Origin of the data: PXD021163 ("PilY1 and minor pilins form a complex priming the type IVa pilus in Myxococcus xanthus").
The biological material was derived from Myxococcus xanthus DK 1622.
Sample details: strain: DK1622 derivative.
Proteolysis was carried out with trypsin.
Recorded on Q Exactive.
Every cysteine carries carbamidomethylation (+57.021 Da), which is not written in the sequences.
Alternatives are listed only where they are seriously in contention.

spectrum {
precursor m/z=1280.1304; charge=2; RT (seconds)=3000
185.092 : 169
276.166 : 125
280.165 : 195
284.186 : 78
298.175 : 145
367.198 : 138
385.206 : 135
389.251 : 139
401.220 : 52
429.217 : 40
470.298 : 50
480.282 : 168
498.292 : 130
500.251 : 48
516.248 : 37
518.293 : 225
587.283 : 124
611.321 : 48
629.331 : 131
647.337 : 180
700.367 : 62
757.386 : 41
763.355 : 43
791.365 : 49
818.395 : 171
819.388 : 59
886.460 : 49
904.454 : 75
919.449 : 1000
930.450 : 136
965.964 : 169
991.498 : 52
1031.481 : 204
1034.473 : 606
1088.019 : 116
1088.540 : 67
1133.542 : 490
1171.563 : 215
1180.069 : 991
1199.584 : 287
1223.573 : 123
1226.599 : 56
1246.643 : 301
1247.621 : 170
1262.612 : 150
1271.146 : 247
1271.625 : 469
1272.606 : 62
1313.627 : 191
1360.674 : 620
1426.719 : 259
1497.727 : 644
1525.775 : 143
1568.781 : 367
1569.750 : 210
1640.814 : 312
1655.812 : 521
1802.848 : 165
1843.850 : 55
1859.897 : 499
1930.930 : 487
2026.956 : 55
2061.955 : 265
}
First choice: LSPSLMAGFSAHNIVDTGNEELTR - confident
PTMs: none
Cleavages seen: 21 of 23
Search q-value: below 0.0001
Protein: PorV/PorQ family protein (MXAN_1424, Q1DCE2)
Species: Myxococcus xanthus
Order taken from the database: G18-N19, T23-R24
Fragment annotation:
185.092	int. SP
276.166	y2
280.165	b3-H2O
298.175	b3
367.198	b4-H2O
385.206	b4
389.251	y3
429.217	int. PSLM
470.298	a5
480.282	b5-H2O
498.292	b5
500.251	int. PSLMA
518.293	y4
611.321	b6-H2O
629.331	b6
647.337	y5
700.367	b7
757.386	b8
818.395	y7
819.388	y15-H2O 2+
886.460	b9-H2O
904.454	b9
919.449	y8
930.450	y17 2+
965.964	y18 2+
991.498	b10
1031.481	y19 2+
1034.473	y9
1088.019	y20 2+
1133.542	y10
1171.563	y22-NH3 2+
1180.069	y22 2+
1199.584	b12
1223.573	y23 2+
1246.643	y11
1271.146	parent-H2O 2+
1271.625	parent-NH3 2+
1313.627	b13
1360.674	y12
1426.719	b14
1497.727	y13
1525.775	b15
1568.781	y14
1640.814	b16
1655.812	y15
1802.848	y16
1859.897	y17
1930.930	y18
2061.955	y19